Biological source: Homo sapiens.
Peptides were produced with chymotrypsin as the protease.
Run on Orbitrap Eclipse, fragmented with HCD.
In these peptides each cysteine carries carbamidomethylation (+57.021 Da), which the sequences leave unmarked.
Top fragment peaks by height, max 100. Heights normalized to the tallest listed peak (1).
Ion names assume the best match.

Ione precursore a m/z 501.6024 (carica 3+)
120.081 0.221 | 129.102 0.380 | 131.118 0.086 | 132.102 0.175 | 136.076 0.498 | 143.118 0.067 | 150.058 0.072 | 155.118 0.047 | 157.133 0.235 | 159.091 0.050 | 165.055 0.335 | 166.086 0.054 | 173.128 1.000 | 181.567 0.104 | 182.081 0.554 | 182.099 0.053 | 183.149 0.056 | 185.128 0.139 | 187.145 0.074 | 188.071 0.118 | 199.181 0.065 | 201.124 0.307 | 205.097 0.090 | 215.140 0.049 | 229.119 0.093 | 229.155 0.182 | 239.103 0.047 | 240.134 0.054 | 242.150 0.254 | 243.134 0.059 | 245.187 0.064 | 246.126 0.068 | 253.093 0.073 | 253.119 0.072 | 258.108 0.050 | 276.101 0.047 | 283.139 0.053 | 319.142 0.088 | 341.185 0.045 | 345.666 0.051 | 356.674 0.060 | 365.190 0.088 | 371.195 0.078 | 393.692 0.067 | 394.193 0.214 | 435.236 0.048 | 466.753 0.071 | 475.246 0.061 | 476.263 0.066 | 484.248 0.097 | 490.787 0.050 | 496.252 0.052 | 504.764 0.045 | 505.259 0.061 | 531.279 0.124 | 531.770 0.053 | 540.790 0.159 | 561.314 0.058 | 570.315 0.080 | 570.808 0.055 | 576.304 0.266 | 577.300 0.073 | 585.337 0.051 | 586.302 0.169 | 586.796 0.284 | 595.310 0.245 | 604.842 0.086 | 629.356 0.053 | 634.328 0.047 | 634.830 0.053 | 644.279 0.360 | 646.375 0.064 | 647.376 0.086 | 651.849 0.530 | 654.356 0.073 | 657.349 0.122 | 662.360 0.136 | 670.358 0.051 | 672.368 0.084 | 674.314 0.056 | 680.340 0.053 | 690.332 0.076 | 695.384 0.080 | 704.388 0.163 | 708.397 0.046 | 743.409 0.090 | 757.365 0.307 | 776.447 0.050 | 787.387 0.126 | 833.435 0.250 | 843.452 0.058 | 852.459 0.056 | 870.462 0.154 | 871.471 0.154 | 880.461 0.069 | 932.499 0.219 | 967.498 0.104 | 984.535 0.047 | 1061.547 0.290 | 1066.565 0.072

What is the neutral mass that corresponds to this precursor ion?
1501.785 Da; that is (m/z − 1.00728) times 3.

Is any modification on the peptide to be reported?
No, nothing to report.

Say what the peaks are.
y1 +Y (182.081) | y2 +H (319.142) | y3 +R (475.246) | y4 +T (576.304) | y5 +K (704.388) | y6 +E (833.435) | y7 +V (932.499) | y7++ (466.753) | y8 +E (1061.547) | y8++ (531.279) | y9++ +Q (595.310) | y10++ +L (651.849) | y11++ +L (708.397) | b2 +SL (201.124) | y9-H2O++ (586.302) | y9-NH3++ (586.796) | a2 (173.128) | int LQE (371.195) | Imm-Y (136.076)

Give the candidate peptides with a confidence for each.
1. SLLQEVEKTRHY 99%

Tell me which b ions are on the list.
b2.